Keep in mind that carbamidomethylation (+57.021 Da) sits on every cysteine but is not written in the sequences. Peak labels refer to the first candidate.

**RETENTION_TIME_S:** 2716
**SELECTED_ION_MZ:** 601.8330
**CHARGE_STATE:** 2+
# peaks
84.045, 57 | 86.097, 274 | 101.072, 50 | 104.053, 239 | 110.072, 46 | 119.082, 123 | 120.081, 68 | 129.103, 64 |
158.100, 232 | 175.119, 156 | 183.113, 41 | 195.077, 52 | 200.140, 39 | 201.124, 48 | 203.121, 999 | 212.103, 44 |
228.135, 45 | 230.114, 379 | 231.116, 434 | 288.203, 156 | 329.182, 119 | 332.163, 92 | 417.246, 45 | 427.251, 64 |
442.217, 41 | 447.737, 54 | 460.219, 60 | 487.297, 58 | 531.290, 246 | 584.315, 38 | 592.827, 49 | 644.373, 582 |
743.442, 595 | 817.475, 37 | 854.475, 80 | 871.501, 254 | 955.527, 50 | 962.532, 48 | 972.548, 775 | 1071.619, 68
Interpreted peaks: {"immonium E-H2O": 84.045, "immonium L/I": 86.097, "immonium Q": 101.072, "immonium M": 104.053, "y1": 175.119, "internal-VT-H2O": 183.113, "internal-QV-CO": 200.140, "internal-VT": 201.124, "a2": 203.121, "internal-TQ-H2O": 212.103, "internal-QV": 228.135, "internal-TQ": 230.114, "b2": 231.116, "y2": 288.203, "internal-VTQ": 329.182, "b3": 332.163, "y3": 417.246, "y7-H2O²⁺": 427.251, "b4-H2O": 442.217, "b4": 460.219, "y4": 531.290, "precursor-H2O²⁺": 592.827, "y5": 644.373, "y6": 743.442, "y7-NH3": 854.475, "y7": 871.501, "y8-NH3": 955.527, "y8": 972.548, "y9": 1071.619}
Rank 1: MVTQVLNELR
Match confidence: 0.99
Lower-ranked matches: none
Modified residues: none
Error: +2.1 ppm
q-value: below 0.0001
Order taken from the database: none

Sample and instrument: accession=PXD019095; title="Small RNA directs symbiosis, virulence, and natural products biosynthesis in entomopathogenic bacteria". The sample derives from Photorhabdus laumondii. Proteolysis: trypsin. The measurements were made on Q Exactive.